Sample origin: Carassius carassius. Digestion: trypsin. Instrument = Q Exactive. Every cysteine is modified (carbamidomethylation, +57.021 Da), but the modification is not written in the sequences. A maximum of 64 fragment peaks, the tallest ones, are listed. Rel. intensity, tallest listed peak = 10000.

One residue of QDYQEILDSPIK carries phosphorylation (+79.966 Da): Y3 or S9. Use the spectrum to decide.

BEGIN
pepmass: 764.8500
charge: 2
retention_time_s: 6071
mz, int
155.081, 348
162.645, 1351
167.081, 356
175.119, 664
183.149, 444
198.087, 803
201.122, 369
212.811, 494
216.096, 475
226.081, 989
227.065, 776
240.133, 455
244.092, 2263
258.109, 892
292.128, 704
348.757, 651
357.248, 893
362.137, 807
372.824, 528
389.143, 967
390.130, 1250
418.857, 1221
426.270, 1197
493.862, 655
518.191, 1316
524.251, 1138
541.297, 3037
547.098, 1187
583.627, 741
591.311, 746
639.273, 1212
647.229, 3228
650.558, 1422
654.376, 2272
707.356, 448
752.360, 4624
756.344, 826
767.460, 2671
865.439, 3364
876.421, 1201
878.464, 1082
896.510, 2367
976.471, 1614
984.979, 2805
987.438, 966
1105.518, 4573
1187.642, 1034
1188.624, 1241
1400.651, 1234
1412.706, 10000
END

The modification lies on S9, hence QDYQEILDS(+79.97)PIK. Supporting ion data: y(5)+ at 639.273, y(6)+ at 752.360 and y(7)+ at 865.439. Fit: S9, not Y3.

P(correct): 0.99
Fragment matches:
* 216.096 = a(2)+
* 226.081 = b(2)-H2O+
* 227.065 = b(2)-NH3+
* 244.092 = b(2)+
* 258.109 = int(QE)
* 292.128 = int(YQ)
* 357.248 = y(3)+
* 389.143 = b(3)-H2O+
* 390.130 = b(3)-NH3+
* 426.270 = y(4)-H3PO4+
* 518.191 = b(4)-NH3+
* 524.251 = y(4)+
* 541.297 = y(5)-H3PO4+
* 639.273 = y(5)+
* 647.229 = b(5)-NH3+
* 654.376 = y(6)-H3PO4+
* 752.360 = y(6)+
* 756.344 = precursor-NH3++
* 767.460 = y(7)-H3PO4+
* 865.439 = y(7)+
* 896.510 = y(8)-H3PO4+
* 976.471 = y(8)-H2O+
* 987.438 = b(8)-H2O+
* 1105.518 = y(9)-NH3+
* 1187.642 = y(10)-H3PO4+
* 1400.651 = y(11)+